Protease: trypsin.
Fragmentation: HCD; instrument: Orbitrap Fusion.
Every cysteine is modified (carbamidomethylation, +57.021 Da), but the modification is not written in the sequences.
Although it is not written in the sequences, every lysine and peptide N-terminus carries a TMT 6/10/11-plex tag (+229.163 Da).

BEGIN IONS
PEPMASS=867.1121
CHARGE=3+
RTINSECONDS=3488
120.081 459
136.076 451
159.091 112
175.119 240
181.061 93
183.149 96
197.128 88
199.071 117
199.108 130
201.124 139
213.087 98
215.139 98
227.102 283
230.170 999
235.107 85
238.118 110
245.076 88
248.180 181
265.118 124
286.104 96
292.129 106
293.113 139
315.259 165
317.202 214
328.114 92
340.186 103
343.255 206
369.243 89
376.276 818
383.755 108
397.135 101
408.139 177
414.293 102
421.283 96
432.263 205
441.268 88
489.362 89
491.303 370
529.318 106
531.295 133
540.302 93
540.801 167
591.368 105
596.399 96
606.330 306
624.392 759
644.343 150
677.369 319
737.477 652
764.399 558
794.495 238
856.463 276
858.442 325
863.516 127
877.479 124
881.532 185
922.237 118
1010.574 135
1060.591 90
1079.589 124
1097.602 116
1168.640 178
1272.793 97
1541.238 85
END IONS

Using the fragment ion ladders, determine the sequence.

The precursor ion (m/z 867.1121, charge 3+) has a neutral mass of 2598.314 Da.

With water plus a proton (19.018) as the starting point, the y ladder from the C-terminus reads:
y1 376.276: +357.258 = K(+229.16)
y2 491.303: +115.027 = D
y3 606.330: +115.027 = D
y4 677.369: +71.039 = A
y5 764.399: +87.030 = S
y6 877.479: +113.080 = L/I
Final y -> MH+: 1721.84 = a gap of unknown composition

b ions: N-terminus first, starting mass one proton (1.007):
b1 317.202: +316.195 = S with the terminal +229.16
b ion 624.392: +307.190 = a gap of unknown composition
b ion 737.477: +113.085 = L/I
b ion 794.495: +57.018 = G
b ion 881.532: +87.037 = S
b ion 1010.574: +129.042 = E
b ion 1097.602: +87.028 = S
b ion 1168.640: +71.038 = A

b 1168.640 plus y 877.479 differs from the neutral mass plus two protons by 554.21 = a gap of unknown composition

Result: S<gap 307.190>LGSESA<gap 554.21>LSADDK, incomplete where a mass is shown. Each L may be isoleucine.

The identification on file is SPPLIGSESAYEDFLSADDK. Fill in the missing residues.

307.190: PPL, 307.190 by calculation
554.21: YEDF, 554.201 by calculation
Total: 2598.311 Da calculated, 2598.314 Da from the precursor.

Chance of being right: 0.99
Labelled peaks:
120.081 immonium F
136.076 immonium Y
201.124 int LS
230.170 cleaved tag
235.107 int AY
245.076 int ED
265.118 int YE-CO
293.113 int YE
317.202 b1
376.276 y1
408.139 int YED
421.283 int PPLI
491.303 y2
596.399 a4
606.330 y3
624.392 b4
677.369 y4
737.477 b5
764.399 y5
794.495 b6
863.516 b7-H2O
877.479 y6
881.532 b7
1010.574 b8
1079.589 b9-H2O
1097.602 b9
1168.640 b10